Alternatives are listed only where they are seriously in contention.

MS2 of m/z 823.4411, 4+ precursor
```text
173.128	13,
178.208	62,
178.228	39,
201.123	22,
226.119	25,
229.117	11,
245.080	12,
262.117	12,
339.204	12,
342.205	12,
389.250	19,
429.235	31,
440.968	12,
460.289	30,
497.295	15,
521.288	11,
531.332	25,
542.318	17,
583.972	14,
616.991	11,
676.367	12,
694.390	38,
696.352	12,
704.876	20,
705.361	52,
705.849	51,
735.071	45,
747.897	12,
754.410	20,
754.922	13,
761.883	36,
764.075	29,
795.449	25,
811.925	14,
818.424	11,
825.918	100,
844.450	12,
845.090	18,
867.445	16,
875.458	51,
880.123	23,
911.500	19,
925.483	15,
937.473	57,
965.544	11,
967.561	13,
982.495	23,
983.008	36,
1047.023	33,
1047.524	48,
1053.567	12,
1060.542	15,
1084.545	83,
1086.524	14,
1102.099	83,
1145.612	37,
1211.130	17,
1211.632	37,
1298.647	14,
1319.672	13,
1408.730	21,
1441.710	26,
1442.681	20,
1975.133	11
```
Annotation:
mz,ion
795.449,y6
965.544,y8
676.367,y12^2+
1408.730,y13
704.876,y13^2+
754.410,y14^2+
967.561,y17^2+
1053.567,y19^2+
1102.099,y20^2+
735.071,y20^3+
1145.612,y21^2+
764.075,y21^3+
1211.130,y22^2+
201.123,b2
429.235,b4
542.318,b5
173.128,a2
342.205,internal LDL
1211.632,y22^2+ iso1
Best candidate: LSLDLLSQMSPGDLAK(gg)VGVSEAGLQHEILR
Conf.: 0.90
Monoisotopic mass: 3289.7340 Da; Precursor mass error: +0.4 ppm; Bonds covered: 13 of 29; From protein: E3 ubiquitin-protein ligase LRSAM1 (LRSAM1, Q6UWE0); Protein's organism: Homo sapiens; Stretches of unproven order: L1-S2, L3-D4, L6-Q8, G12-D13, L14-K16, V19-A22, G23-L24, Q25-R30

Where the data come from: Species of origin: Homo sapiens. HEK293T lysates trypsin-digested; K-ε-GG ubiquitin remnant peptides enriched (PTMScan kit); EASY-nLC 1200 C18 120-min gradient; Orbitrap Fusion Lumos DDA, HCD 30%. The sample: strain: HEK293T; material: cells; genotype: mysterin wild type overexpression; extract: K-ε-GG ubiquitin remnant peptide enrichment. Protease: trypsin. Fragmentation was carried out by HCD, with Orbitrap Fusion Lumos as the instrument.